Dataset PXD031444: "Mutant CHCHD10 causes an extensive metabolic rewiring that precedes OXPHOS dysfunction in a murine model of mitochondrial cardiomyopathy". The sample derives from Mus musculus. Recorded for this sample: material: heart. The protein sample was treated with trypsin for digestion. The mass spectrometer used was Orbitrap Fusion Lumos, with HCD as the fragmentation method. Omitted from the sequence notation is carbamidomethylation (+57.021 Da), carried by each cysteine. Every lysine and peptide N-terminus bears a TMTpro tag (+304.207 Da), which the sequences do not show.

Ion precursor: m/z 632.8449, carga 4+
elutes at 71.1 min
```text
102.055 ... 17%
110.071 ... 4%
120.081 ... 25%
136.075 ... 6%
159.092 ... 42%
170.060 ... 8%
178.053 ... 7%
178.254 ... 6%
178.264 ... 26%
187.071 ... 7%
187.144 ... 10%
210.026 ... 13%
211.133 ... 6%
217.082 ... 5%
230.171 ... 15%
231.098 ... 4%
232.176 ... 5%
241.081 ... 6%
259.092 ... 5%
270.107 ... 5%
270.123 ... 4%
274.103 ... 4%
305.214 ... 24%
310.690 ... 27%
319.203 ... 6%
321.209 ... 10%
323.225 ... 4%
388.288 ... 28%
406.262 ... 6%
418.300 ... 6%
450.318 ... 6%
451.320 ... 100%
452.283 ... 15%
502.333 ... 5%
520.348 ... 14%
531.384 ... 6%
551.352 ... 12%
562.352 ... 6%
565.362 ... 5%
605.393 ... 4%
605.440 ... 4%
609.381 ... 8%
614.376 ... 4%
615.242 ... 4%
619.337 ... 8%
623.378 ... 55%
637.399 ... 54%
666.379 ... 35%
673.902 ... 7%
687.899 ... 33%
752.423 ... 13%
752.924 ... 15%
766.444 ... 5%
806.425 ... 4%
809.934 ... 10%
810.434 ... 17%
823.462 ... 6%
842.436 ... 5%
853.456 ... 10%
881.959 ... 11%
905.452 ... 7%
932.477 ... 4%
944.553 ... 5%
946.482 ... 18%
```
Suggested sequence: FVDFKEEDSGEWK - 99%
Mods: only the fixed ones | Elemental formula: C98[13C]21H177N19[15N]6O34 | Mass error: +3.5 ppm | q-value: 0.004 | Protein's organism: Mus musculus | Neutral mass: 2527.350 Da
Marked peaks:
451.320  y1
623.378  b5^2
637.399  y2
159.092  immonium W
666.379  b3
687.899  b6^2
310.690  y2-NH3^2
120.081  immonium F
305.214  cleaved tag
946.482  b11^2
102.055  immonium E
810.434  b8^2 M+1
452.283  b1
752.924  b7^2 M+1
752.423  b7^2
551.352  b2
881.959  b10^2
809.934  b8^2
853.456  b9^2
187.071  GE internal
562.352  KE internal
241.081  EE-H2O internal
823.462  y4
319.203  y2^2
259.092  EE internal
766.444  y3
614.376  b5-H2O^2
806.425  KEED internal
274.103  SGE internal
231.098  EE-CO internal